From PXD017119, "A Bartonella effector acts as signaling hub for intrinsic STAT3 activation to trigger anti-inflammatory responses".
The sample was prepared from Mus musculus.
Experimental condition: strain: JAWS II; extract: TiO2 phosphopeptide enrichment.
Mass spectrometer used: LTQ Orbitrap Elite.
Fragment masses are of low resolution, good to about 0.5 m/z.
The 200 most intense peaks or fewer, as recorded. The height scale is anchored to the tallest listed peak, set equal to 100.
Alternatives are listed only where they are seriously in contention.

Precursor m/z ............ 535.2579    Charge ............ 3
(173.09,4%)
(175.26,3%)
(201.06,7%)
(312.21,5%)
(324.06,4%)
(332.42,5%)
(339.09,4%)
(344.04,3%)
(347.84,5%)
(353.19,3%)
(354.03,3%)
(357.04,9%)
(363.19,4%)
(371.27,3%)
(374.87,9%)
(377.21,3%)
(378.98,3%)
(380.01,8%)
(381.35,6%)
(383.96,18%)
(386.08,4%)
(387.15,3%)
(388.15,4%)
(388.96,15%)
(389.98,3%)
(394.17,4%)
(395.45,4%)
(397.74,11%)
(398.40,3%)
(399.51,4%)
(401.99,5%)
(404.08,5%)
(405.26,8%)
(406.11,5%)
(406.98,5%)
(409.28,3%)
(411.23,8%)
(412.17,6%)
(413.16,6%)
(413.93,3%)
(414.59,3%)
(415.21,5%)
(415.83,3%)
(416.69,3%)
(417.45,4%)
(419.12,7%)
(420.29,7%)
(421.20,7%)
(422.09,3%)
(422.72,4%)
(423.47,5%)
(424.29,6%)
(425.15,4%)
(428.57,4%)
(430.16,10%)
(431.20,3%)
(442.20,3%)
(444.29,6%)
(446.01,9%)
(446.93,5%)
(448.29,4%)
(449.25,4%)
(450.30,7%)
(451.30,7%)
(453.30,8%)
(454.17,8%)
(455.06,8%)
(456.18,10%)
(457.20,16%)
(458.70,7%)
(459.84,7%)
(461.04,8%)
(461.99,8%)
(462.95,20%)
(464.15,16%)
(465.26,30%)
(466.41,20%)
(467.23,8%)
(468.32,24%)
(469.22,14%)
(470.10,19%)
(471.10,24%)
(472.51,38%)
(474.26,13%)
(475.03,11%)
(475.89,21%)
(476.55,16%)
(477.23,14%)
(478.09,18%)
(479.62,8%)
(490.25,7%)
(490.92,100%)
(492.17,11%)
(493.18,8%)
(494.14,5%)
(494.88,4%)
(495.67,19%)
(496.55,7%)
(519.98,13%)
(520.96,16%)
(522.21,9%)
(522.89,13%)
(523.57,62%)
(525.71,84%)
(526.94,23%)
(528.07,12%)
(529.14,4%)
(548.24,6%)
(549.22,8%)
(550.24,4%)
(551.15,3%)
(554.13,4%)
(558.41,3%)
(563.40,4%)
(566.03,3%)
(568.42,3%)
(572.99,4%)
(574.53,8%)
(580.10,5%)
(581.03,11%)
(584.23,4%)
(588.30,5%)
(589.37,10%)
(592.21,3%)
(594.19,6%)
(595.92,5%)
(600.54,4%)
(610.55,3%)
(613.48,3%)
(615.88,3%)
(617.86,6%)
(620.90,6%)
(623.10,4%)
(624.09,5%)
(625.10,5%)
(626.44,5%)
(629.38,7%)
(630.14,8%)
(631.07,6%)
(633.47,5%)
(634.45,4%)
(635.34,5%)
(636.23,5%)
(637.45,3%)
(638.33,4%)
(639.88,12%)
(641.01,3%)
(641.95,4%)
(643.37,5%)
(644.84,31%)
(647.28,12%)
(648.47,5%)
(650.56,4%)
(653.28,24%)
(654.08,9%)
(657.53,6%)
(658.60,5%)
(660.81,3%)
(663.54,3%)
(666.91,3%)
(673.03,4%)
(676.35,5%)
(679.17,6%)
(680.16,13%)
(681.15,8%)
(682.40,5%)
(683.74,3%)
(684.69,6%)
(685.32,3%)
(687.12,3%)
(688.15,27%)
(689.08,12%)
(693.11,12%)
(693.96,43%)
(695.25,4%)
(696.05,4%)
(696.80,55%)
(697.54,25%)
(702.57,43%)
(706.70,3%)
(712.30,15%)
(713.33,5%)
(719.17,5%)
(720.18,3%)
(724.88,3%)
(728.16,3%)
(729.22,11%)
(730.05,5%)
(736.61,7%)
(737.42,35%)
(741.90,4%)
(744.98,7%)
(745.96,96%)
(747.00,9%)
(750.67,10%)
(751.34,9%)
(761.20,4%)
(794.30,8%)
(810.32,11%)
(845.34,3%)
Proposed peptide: ISQQHSLYVS(ph)PHK
Posterior probability: 99%
Mods: phosphorylation on S10
Chemical formula: C68H107N20O23P
Monoisotopic mass: 1602.7556 Da
Precursor error: -2.3 ppm
Bonds covered: 6 of 12
Protein match: Retinoblastoma-like protein 1 (Rbl1, Q64701)
Position in protein: 974-986
Precursor neutral mass: 1602.752 Da
Order taken from the database: H5-L7, S10-K13
Peak identities: b7++ 397.74, b4 457.20, y4 548.24, y5 647.28, y5 iso1 648.47, y12-H3PO4++ 696.80, y11++ 702.57, y12++ 745.96, b7 794.30, y6 810.32